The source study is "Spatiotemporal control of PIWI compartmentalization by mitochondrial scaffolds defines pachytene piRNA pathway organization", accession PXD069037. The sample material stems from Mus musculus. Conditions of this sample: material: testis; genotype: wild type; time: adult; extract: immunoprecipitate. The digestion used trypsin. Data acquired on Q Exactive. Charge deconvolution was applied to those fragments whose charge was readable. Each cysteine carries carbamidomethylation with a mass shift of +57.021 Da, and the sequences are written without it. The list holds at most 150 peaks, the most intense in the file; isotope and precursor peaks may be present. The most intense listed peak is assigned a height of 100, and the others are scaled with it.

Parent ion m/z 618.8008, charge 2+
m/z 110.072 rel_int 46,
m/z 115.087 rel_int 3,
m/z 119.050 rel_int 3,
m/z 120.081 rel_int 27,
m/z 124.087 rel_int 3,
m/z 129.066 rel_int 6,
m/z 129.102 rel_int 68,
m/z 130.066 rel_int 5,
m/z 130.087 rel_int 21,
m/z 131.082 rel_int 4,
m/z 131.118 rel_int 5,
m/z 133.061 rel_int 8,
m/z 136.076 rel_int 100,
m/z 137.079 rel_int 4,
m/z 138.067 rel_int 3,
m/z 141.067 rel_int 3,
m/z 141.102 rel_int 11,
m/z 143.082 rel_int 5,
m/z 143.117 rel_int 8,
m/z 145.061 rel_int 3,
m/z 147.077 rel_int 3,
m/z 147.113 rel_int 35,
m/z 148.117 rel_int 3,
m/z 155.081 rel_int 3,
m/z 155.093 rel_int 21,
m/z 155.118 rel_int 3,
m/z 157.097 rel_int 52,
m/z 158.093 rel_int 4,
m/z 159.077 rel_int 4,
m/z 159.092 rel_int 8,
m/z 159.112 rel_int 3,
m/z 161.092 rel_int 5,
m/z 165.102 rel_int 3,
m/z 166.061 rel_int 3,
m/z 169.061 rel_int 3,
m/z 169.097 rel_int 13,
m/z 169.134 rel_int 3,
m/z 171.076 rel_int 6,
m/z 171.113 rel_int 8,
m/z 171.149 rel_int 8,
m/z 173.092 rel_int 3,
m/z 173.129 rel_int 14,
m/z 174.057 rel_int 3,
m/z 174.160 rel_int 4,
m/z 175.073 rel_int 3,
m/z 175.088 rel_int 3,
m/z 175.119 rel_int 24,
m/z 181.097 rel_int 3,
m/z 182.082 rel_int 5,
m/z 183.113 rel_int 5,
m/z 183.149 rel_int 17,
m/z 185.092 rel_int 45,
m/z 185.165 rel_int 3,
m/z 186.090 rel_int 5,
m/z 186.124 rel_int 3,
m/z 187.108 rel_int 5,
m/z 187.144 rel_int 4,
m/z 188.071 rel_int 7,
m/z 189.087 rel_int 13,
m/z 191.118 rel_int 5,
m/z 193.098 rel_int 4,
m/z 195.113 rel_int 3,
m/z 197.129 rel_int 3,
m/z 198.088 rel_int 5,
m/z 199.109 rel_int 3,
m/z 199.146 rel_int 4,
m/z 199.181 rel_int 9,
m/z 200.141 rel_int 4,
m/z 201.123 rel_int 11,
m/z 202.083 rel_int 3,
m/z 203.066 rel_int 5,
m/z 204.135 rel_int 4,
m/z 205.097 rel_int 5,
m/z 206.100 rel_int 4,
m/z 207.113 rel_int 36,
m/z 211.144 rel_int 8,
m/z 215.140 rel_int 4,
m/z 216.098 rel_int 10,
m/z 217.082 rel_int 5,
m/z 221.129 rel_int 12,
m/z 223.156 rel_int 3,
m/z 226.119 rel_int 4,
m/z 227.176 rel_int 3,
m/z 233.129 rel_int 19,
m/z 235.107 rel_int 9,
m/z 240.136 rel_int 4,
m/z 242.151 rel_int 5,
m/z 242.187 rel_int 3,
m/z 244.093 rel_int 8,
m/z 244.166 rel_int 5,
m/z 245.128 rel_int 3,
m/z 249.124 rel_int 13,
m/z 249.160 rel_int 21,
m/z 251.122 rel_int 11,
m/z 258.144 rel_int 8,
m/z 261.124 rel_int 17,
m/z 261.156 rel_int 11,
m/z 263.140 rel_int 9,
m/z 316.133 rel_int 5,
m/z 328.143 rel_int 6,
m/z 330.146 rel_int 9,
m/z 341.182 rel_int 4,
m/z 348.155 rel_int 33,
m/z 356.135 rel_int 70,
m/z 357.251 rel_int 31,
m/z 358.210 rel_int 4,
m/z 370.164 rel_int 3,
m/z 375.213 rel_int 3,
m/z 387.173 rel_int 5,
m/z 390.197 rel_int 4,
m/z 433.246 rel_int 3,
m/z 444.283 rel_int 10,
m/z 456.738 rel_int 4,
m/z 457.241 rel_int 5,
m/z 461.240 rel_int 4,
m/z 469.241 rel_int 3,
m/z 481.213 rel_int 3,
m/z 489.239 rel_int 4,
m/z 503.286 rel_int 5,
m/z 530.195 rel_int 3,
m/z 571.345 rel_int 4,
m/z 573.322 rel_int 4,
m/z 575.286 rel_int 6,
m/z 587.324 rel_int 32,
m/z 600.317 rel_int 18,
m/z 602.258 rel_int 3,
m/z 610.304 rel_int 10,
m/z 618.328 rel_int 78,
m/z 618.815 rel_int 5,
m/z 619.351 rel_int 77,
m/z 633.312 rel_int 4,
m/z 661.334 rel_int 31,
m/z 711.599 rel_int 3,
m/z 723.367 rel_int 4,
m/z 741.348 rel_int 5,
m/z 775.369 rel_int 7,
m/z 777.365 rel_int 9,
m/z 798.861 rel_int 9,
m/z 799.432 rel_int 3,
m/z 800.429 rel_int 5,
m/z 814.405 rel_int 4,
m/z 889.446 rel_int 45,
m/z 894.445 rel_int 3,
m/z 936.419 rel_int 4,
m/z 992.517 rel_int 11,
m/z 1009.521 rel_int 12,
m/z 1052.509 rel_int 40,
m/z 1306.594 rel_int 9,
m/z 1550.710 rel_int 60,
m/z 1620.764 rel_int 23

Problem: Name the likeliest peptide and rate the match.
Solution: SPYIDGCSPIK (firm)

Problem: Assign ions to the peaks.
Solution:
y1-H2O 129.102
y1-NH3 130.087
immonium Y 136.076
immonium Y isotope 137.079
y1 147.113
y1 isotope 148.117
a2 157.097
b2 185.092
y2-H2O 242.187
b3-H2O 330.146
b3 348.155
y3 357.251
a4 433.246
y4 444.283
b4 461.240
y10++ 575.286
y6 661.334
y8 889.446
y9 1052.509

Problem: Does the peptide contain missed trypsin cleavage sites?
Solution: No, none.